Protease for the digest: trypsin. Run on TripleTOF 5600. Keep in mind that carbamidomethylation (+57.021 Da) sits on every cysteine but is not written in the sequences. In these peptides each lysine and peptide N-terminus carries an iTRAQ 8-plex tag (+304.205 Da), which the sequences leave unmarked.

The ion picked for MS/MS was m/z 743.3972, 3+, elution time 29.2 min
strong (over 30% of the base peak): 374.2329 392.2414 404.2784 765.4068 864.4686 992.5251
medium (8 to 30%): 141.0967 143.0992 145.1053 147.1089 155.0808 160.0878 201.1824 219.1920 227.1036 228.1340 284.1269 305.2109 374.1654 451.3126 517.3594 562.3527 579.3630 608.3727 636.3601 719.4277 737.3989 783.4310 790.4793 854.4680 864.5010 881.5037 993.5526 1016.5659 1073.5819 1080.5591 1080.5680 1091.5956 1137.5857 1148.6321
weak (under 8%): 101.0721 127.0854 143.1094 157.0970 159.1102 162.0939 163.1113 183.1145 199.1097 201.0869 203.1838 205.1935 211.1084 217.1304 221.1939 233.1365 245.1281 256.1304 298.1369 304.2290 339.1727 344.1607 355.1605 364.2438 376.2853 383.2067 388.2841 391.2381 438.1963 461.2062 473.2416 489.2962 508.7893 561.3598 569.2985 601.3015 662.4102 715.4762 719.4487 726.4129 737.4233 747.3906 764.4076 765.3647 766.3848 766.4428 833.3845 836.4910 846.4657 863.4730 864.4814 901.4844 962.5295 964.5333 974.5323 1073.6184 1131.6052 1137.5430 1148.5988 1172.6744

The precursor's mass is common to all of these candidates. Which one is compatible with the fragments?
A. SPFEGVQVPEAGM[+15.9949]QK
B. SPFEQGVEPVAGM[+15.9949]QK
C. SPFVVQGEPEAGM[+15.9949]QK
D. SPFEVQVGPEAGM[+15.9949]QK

Answer: D (SPFEVQVGPEAGM[+15.9949]QK).

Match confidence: 99%
Ions assigned: immonium Q = 101.0721, internal PEA = 298.1369, whole tag = 305.2109, internal GPEA = 355.1605, a1+ = 364.2438, b1+ = 392.2414, y1+ = 451.3126, internal PFEV = 473.2416, b2+ = 489.2962, y2-NH3+ = 562.3527, y8++ = 569.2985, a3+ = 608.3727, b3+ = 636.3601, y3-CH4SO+ = 662.4102, y3+ = 726.4129, parent-H2O+++ = 737.3989, b4-H2O+ = 747.3906, b4+ = 765.4068, y4+ = 783.4310, b5-H2O+ = 846.4657, y5+ = 854.4680, b5+ = 864.4814, a6+ = 964.5333, b6-H2O+ = 974.5323, b6+ = 992.5251, y7-CH4SO+ = 1016.5659, b7-H2O+ = 1073.5819, y7+ = 1080.5680, b7+ = 1091.5956, b8-NH3+ = 1131.6052, y8+ = 1137.5857, b8+ = 1148.6321